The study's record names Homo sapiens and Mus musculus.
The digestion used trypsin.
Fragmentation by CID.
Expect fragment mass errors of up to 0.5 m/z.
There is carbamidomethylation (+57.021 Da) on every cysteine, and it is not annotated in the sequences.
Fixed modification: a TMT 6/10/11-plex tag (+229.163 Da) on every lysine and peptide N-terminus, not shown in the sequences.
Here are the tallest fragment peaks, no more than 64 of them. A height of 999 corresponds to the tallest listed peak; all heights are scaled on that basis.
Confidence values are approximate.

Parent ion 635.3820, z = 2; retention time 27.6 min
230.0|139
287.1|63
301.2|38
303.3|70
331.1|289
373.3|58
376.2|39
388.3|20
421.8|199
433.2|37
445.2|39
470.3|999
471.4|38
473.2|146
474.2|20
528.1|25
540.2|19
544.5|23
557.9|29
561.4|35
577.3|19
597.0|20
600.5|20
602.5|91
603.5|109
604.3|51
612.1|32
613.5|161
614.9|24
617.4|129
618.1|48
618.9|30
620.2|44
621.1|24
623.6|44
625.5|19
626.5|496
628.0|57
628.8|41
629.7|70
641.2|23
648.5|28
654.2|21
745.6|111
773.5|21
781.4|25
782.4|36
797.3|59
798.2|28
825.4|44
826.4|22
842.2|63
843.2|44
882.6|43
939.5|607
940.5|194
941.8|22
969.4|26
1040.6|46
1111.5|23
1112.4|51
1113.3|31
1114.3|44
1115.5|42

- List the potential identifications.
  ASGPSPAPK (90%); else TPPPSQGK (5%)

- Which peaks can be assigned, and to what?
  [(376.2, "y1"), (473.2, "y2"), (641.2, "y4"), (825.4, "y6"), (882.6, "y7"), (969.4, "y8"), (301.2, "b1"), (388.3, "b2"), (445.2, "b3"), (797.3, "b7"), (626.5, "p-H2O^2+"), (474.2, "y2 M+1"), (798.2, "b7 M+1"), (826.4, "y6 M+1")]